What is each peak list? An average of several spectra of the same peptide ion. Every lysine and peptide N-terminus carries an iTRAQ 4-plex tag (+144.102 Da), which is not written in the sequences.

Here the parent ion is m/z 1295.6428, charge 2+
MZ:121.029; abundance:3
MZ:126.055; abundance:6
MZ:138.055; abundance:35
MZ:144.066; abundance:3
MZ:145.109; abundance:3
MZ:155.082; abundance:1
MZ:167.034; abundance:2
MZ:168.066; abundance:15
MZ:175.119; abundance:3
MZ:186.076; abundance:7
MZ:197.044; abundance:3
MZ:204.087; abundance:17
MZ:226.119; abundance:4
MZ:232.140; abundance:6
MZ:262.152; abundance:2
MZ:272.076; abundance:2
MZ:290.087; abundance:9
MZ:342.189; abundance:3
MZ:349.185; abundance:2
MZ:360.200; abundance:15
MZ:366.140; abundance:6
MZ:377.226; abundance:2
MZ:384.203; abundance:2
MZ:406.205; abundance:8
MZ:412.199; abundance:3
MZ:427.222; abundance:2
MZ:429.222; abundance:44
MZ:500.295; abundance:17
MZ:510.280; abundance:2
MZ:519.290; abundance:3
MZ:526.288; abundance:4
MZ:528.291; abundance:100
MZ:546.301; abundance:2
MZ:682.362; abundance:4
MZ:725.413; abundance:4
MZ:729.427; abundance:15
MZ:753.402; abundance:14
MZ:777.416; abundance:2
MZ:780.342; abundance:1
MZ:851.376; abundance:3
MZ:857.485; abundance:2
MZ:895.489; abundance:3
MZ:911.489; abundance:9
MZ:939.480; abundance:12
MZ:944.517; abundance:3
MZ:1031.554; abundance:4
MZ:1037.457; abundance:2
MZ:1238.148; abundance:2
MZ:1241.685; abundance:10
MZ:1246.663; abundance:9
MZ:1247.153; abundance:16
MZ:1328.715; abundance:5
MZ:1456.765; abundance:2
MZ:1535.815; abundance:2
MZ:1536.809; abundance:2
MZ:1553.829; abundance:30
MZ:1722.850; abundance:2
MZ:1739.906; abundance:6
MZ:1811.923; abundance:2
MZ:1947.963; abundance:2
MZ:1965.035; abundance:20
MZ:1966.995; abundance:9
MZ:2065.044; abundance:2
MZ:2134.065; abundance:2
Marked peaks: {"y1": 175.12, "y2": 262.15, "y3": 349.19, "y4": 406.21, "y5": 519.29, "y7": 729.43, "y8": 857.49, "y9": 944.52, "y10": 1031.55, "y12": 1241.69, "y13": 1328.72, "y15": 1456.77, "y16": 1553.83, "y16^2": 777.42, "y17": 1739.91, "y20": 1965.04, "b1": 232.14, "b2": 360.20, "b6": 780.34, "b7": 851.38, "b8": 1037.46, "y16-18": 1535.82, "y16-17": 1536.81, "b2-18": 342.19, "b3-98": 429.22, "b4-98": 528.29, "b6-98": 682.36, "b7-98": 753.40, "b8-98": 939.48, "precursor-98^2": 1246.66, "int. PG": 155.08, "int. QP": 226.12, "int. PGAW": 412.20, "whole tag": 145.11, "precursor-98^2 M+1": 1247.15}
Call: SQS[Phospho]VPGAWPGASPLSSQPLLGSSR
Confidence: secure, 99%
Mods: phosphorylation on S3 | Molecular formula: C107[13C]3H177N31[15N]O38P | Calculated mass: 2589.2710 Da | Source protein: Tensin-1 (Tns1, E9Q0S6) | Protein's organism: Mus musculus

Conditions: Sample: Mus musculus. Method used for fragmentation: HCD.